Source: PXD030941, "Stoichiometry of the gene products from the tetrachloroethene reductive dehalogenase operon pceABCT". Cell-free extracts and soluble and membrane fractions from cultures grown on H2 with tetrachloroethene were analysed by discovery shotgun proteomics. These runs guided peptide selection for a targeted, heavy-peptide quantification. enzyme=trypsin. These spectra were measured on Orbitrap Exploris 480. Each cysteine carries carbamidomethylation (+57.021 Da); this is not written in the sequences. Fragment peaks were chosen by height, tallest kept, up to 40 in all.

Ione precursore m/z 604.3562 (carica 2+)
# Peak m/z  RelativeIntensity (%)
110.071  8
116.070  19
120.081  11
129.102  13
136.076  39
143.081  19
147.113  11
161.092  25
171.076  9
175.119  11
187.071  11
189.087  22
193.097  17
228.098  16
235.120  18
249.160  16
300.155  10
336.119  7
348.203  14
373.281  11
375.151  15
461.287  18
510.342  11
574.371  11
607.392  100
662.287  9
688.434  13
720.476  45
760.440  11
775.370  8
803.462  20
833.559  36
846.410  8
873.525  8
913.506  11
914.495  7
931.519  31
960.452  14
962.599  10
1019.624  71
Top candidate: STGEILPHLLK
Estimated probability: 99%
Next best: none
PTMs: none
Elemental formula: C55H94N14O16
Calculated monoisotopic mass: 1206.6972 Da
Error: +0.5 ppm
Intensity explained: 62%
Backbone bonds with an ion: 8 of 10
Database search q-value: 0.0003
Neutral mass: 1206.698 Da
Fragment annotation: 110.071 [imm H], 129.102 [y1-H2O], 147.113 [y1], 161.092 [a2], 171.076 [b2-H2O], 187.071 [internal-GE], 189.087 [b2], 228.098 [b3-H2O], 235.120 [internal-PH], 300.155 [internal-GEI], 348.203 [internal-LPH], 373.281 [y3], 375.151 [b4], 461.287 [internal-ILPH], 510.342 [y4], 607.392 [y5], 720.476 [y6], 833.559 [y7], 962.599 [y8], 1019.624 [y9]